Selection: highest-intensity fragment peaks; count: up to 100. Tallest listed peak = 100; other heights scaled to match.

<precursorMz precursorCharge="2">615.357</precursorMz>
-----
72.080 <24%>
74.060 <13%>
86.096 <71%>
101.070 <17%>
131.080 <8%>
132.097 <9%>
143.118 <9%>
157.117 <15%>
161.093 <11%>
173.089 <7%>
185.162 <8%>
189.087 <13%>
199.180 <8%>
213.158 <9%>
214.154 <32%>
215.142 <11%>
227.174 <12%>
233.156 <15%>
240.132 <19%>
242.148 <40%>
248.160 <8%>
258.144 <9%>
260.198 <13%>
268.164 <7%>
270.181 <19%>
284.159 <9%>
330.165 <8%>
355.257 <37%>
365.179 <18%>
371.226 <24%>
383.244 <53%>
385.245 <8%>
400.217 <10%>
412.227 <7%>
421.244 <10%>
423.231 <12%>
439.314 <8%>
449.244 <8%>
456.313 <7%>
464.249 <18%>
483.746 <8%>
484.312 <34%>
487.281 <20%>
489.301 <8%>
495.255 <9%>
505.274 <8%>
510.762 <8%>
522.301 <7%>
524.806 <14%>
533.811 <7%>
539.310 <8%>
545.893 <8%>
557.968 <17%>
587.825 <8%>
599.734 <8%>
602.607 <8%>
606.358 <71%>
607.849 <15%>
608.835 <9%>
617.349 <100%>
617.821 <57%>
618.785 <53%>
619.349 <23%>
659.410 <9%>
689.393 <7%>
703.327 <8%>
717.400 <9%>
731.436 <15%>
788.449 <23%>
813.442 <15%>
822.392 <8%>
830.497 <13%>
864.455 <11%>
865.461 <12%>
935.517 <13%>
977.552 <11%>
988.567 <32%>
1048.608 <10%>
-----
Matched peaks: 606.358: precursor-H2O++, 86.096: L/I immonium, 242.148: b2, 214.154: a2, 988.567: y9, 72.080: V immonium, 371.226: internal IGTV, 240.132: internal GTV-H2O, 101.070: a1, 731.436: y6, 74.060: T immonium, 830.497: y7, 400.217: b4, 258.144: internal GTV, 489.301: y4, 248.160: y2
Ranking:
- QIGTVLEQLTK - 98%
Modified residues: none
Elemental formula: C54H96N14O18
From protein: Chorismatase FkbO/Hyg5-like N-terminal domain-containing protein (PP_3784, Q88GE0)
Residues: 65-75
Protein's organism: Pseudomonas putida
Order not fixed by the main ion series: Q1-I2, G3-T4, L6-E7, Q8-L9, T10-K11

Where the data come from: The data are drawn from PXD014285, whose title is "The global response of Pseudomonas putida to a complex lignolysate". Origin (species): Pseudomonas putida KT2440. Pseudomonas putida KT2440 was grown on a lignin-derived liquor from sorghum biomass (BCD liquor) and on a model aromatic compound to compare global protein responses. Proteomics of cell pellets was compared across culture conditions and growth times. Experimental condition: strain: KT2440; material: cell pellet; time: 10 hours. Digestion protease: trypsin. Spectra from 6550 iFunnel Q-TOF LC/MS.